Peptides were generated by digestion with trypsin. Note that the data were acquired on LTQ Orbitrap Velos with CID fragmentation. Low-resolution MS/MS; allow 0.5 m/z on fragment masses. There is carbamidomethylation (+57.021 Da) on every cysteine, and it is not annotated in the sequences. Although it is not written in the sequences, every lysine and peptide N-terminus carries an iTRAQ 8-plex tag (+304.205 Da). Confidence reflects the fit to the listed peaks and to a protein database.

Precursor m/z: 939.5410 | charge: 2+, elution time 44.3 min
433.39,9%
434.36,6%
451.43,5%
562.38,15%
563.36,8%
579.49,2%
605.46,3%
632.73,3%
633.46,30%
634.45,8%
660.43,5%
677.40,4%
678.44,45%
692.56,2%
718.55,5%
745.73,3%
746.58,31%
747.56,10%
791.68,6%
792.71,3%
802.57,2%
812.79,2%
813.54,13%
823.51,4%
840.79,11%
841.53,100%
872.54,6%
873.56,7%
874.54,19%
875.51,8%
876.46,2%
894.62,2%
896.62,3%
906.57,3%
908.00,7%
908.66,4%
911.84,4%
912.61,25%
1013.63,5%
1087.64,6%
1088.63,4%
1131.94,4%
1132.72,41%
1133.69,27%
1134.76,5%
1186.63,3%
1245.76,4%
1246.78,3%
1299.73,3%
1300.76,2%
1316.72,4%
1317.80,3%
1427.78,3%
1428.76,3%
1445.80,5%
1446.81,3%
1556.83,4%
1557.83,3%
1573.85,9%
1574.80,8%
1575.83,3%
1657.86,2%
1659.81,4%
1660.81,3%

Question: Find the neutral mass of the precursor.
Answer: By the relation M = (m/z − 1.00728) × 2, M is 1877.067 Da.

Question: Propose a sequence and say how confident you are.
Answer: QEAIPEDVIQK - 99%

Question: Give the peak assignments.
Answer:
433.39: b1
451.43: y1
562.38: b2
579.49: y2
605.46: a3
633.46: b3
634.45: b3 iso1
692.56: y3
718.55: a4
746.58: b4
747.56: b4 iso1
791.68: y4
792.71: y4 iso1
906.57: y5
1087.64: b7
1088.63: b7 iso1
1132.72: y7
1133.69: y7 iso1
1186.63: b8
1245.76: y8
1246.78: y8 iso1
1299.73: b9
1300.76: b9 iso1
1427.78: b10
1428.76: b10 iso1

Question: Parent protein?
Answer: Insulin-degrading enzyme (Ide, P35559, Rattus norvegicus), residues 502 to 512.